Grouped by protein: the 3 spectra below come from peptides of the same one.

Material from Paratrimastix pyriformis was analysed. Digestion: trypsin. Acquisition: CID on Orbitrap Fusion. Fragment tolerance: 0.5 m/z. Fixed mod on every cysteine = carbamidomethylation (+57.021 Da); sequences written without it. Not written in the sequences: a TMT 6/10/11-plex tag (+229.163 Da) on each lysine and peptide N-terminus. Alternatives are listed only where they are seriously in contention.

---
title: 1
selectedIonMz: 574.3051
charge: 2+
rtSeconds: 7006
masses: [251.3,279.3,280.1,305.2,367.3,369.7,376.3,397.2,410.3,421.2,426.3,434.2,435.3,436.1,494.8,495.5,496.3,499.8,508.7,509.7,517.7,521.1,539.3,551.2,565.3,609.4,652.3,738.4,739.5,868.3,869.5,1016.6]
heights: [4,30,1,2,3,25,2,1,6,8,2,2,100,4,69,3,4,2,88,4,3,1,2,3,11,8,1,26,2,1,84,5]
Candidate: HELEMFL 0.99
Peak identities: 279.3: y2 | 367.3: b1 | 369.7: b4²⁺ | 410.3: y3 | 435.3: b5²⁺ | 496.3: b2 | 508.7: b6²⁺ | 565.3: p-H2O²⁺ | 609.4: b3 | 738.4: b4 | 739.5: b4 isotope | 869.5: b5 | 1016.6: b6

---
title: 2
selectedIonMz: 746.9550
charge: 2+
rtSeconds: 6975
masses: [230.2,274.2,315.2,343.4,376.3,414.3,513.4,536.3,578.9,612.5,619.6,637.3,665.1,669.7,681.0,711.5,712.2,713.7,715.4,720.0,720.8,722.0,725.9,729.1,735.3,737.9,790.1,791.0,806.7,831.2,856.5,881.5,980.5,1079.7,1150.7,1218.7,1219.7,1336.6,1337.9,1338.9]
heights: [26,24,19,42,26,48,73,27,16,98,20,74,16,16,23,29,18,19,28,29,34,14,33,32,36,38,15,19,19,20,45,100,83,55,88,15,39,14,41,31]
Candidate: IAVVMITCK 0.99
Peak identities: 315.2: a1 | 343.4: b1 | 376.3: y1 | 414.3: b2 | 513.4: b3 | 536.3: y2 | 612.5: b4 | 637.3: y3 | 737.9: p-H2O²⁺ | 856.5: b6 | 881.5: y5 | 980.5: y6 | 1079.7: y7 | 1150.7: y8

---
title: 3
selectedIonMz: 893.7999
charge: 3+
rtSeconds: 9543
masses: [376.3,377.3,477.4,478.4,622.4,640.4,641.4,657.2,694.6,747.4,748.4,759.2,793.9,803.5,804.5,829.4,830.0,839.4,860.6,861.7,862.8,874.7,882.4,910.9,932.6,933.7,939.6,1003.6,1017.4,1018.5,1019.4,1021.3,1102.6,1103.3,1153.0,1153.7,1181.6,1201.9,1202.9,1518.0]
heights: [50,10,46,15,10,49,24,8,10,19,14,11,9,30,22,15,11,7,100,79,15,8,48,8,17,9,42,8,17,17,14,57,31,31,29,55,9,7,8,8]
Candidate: AIGYIIPLMDAECAEYYTK 0.99
Peak identities: 376.3: y1 | 377.3: y1 isotope | 477.4: y2 | 478.4: y2 isotope | 622.4: y3-H2O | 640.4: y3 | 641.4: y3 isotope | 694.6: b11²⁺ | 747.4: b5 | 759.2: b12²⁺ | 803.5: y4 | 830.0: b13-H2O²⁺ | 839.4: b13²⁺ | 860.6: b6 | 874.7: b14²⁺ | 910.9: y13²⁺ | 932.6: y5 | 933.7: y5 isotope | 1003.6: y6 | 1153.0: b18²⁺ | 1201.9: b9

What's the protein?
Splicing factor 3B subunit 1 (PAPYR_8984, A0ABQ8UEZ7).

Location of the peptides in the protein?
AIGYIIPLMDAECAEYYTK (289-307), IAVVMITCK (512-520), HELEMFL (852-858).

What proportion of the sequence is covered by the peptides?
4% coverage, from 35 of 858 residues.